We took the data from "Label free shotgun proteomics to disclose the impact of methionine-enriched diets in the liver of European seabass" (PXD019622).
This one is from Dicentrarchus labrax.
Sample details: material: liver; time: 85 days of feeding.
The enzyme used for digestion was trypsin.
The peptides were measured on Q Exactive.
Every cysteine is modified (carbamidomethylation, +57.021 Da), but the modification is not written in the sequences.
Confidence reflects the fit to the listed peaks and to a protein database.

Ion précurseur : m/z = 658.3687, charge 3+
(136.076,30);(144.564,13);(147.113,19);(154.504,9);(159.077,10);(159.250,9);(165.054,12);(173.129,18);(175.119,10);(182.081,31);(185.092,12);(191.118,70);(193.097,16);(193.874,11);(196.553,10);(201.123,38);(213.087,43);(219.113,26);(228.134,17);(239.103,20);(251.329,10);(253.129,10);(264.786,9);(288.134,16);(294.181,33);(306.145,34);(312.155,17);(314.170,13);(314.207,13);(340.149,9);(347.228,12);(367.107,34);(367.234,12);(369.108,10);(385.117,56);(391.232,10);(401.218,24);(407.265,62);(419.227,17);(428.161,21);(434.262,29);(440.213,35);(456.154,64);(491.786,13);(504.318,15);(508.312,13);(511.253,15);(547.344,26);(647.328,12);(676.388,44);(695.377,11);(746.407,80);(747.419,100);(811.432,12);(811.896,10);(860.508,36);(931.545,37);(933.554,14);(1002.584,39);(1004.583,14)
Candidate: AFSLLPDVQAAIAELSSLK 99%
PTMs: none | Molecular formula: C90H149N21O28 | Theoretical neutral mass: 1972.0881 Da | Precursor mass error: -1.9 ppm | Share of listed intensity explained: 43% | Protein's organism: Dicentrarchus labrax | Observed mass: 1972.084 Da | Order not fixed by the main ion series: A1-F2, L5-Q9, S17-L18
Fragment annotation:
147.113 → y1
347.228 → y3
434.262 → y4
547.344 → y5
676.388 → y6
747.419 → y7
860.508 → y8
931.545 → y9
1002.584 → y10
219.113 → b2
306.145 → b3
419.227 → b4
288.134 → b3-H2O
401.218 → b4-H2O
191.118 → a2
391.232 → a4
312.155 → int. PDV
314.170 → int. IAE
314.207 → int. SLL
440.213 → int. PDVQ
511.253 → int. PDVQA